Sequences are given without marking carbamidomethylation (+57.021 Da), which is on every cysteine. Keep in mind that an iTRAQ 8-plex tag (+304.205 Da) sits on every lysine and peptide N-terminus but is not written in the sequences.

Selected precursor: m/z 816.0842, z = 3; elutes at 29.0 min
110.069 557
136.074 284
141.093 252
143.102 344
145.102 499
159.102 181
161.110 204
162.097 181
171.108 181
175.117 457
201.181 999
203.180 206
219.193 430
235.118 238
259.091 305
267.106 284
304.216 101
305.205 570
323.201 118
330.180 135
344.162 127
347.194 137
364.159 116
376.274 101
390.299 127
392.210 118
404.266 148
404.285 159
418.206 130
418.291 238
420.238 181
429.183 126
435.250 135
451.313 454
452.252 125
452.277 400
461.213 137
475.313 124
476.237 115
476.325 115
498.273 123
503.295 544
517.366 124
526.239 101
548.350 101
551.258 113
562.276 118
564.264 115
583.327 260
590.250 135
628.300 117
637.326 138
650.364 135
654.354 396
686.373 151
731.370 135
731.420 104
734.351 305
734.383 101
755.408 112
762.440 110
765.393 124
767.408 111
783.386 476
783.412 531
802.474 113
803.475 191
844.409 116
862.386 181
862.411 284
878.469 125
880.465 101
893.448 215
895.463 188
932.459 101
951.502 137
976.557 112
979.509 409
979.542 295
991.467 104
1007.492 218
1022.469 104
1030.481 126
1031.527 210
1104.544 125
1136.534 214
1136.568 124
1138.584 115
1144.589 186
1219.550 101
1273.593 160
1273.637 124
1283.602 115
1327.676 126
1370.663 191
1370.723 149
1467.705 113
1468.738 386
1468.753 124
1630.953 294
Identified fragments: {"y1": 175.117, "y5": 503.295, "y8": 878.469, "y10": 1136.568, "y11": 1273.637, "y12": 1370.663, "y13": 1467.705, "y13++": 734.351, "y17++": 932.459, "b1": 452.277, "b2": 583.327, "b3": 654.354, "b4": 783.412, "b5": 880.465, "b6": 979.509, "y3-NH3": 330.180, "y11-H2O++": 628.300, "b4-H2O": 765.393, "a4": 755.408, "int(PHE)": 364.159, "int(PPHE)": 461.213, "int(PPHEE)": 590.250, "H immonium": 110.069}
Best candidate: FMAEPVPPHEEFIDGVATR (0.99)
PTMs: only the fixed ones; Backbone bonds with an ion: 12 of 18; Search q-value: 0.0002

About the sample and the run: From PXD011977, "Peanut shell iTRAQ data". This one is from Arachis hypogaea. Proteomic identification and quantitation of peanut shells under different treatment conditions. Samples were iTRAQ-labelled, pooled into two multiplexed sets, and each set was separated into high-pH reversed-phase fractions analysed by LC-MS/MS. The sample: run type: fraction series; material: shell; extract: high-pH reversed-phase peptide fraction; itraq channels: mixed treatment conditions. Protease for the digest: trypsin. Spectra were acquired on TripleTOF 5600.